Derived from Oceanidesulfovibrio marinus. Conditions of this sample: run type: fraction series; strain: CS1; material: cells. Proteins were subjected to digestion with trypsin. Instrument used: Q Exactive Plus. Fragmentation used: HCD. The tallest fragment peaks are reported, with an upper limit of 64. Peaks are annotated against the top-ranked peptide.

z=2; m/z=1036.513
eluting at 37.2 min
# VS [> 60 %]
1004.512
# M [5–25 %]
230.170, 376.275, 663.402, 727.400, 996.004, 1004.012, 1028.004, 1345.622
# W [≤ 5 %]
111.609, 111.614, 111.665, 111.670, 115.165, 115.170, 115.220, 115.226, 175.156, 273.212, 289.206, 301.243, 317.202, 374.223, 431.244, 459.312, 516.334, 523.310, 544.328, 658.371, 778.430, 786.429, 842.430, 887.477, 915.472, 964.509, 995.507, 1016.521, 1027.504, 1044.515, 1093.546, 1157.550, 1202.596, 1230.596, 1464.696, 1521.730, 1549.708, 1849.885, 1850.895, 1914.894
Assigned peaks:
| m/z | ion |
|---|---|
| 376.275 | y1 +K[TMT6plex] |
| 523.310 | y2 +M[Oxidation] |
| 727.400 | y4 +GF |
| 842.430 | y5 +D |
| 1157.550 | y7 +EW |
| 317.202 | b1 +[TMT6plex]-S |
| 374.223 | b2 +G |
| 431.244 | b3 +G |
| 544.328 | b4 +L |
| 658.371 | b5 +N |
| 786.429 | b6 +Q |
| 915.472 | b7 +E |
| 1044.515 | b8 +E |
| 1230.596 | b9 +W |
| 1345.622 | b10 +D |
| 1549.708 | b12 +GF |
| 459.312 | y2-CH4SO |
| 663.402 | y4-CH4SO |
| 778.430 | y5-CH4SO |
| 964.509 | y6-CH4SO |
| 1093.546 | y7-CH4SO |
| 1464.696 | y10-CH4SO |
| 289.206 | a1 |
| 516.334 | a4 |
| 887.477 | a7 |
| 1016.521 | a8 |
| 1202.596 | a9 |
| 1004.512 | precursor-CH4SO++ |
| 1027.504 | precursor-H2O++ |
| 1028.004 | precursor-NH3++ |
| 230.170 | whole tag |
Candidate sequences:
1) [TMT6plex]-SGGLNQEEWDGFM[Oxidation]K[TMT6plex], 99%
Calculated monoisotopic mass: 2071.0086 Da
Share of listed intensity explained: 82%
Protein: Calcium-binding protein (DQK91_13615, A0A6P1ZFR4)
Organism: Oceanidesulfovibrio marinus
Neutral mass: 2071.011 Da
Order not shown by the fragments: G11-F12